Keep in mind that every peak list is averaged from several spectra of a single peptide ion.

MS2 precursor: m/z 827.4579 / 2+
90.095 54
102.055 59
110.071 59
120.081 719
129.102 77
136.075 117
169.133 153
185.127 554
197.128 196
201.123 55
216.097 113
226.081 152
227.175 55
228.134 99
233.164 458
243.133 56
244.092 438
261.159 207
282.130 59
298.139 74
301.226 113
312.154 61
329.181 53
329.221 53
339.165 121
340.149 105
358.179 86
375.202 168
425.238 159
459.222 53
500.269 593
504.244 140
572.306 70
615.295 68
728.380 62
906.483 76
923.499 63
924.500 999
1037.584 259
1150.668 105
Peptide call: FINELLPVIDSLDR[Label:13C(6)15N(4)] (confidence 99%)
PTMs: a heavy SILAC label on R14
Calculated monoisotopic mass: 1652.9013 Da
Cleavages seen: 9 of 13
From protein: Protein GrpE (grpE, P09372)
Location: 91-104
Taxon: Escherichia coli
Order not fixed by the main ion series: F1-I2, P7-V8, S11-D13
Peak annotations:
- 185.127: y1
- 500.269: y4
- 615.295: y5
- 728.380: y6
- 924.500: y8
- 1037.584: y9
- 1150.668: y10
- 261.159: b2
- 375.202: b3
- 504.244: b4
- 906.483: y8-H2O
- 358.179: b3-NH3
- 233.164: a2
- 169.133: int(PV-CO)
- 197.128: int(PV)
- 201.123: int(SL)
- 216.097: int(NE-CO)
- 226.081: int(NE-H2O)
- 227.175: int(LL)
- 228.134: int(IN)
- 243.133: int(EL)
- 244.092: int(NE)
- 425.238: int(PVID)
- 102.055: imm(E)
- 120.081: imm(F)

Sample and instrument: Source organism: Escherichia coli. The technique used to fragment the peptides was HCD.